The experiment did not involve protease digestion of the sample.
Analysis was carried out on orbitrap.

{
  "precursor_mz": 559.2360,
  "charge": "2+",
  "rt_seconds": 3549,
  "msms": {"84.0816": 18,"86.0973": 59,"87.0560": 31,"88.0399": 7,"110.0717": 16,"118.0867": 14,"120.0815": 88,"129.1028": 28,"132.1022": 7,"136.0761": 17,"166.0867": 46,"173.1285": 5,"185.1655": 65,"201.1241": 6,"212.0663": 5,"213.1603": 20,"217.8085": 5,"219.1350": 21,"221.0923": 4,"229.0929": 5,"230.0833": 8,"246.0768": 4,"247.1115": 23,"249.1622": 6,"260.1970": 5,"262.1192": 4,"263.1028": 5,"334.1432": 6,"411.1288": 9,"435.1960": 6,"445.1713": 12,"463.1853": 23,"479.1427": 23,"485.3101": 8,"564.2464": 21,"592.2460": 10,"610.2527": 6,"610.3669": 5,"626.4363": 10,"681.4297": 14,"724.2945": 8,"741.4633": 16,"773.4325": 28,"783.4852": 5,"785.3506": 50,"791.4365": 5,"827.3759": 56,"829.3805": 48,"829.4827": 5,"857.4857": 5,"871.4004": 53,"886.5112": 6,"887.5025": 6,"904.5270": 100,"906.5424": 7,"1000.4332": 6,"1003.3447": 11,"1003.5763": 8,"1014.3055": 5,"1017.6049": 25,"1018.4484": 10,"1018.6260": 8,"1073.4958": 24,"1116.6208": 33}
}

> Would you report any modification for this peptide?
Yes, the peptide bears oxidation on M2.

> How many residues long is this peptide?
It has 9 residues.

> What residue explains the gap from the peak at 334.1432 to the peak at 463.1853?
Gap 129.0421: glutamate (E), residue mass 129.0426.

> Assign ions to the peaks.
166.0867  y1
247.1115  b2
334.1432  b3
463.1853  b4
610.2527  b5
724.2945  b6
262.1192  y2-18
263.1028  y2-17
445.1713  b4-18
592.2460  b5-18
87.0560  Imm-N
120.0815  Imm-F

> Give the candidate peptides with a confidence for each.
1) VM[+15.9949]SEFNNNF, 99%
Another precursor seems to contribute: VLYDRPLKI, 2+, precursor 558.84. Ions: y1 132.1022, b2 213.1603, y2 260.1970, y5 626.4363, y6 741.4633, b7 857.4857, y7 904.5270, y8 1017.6049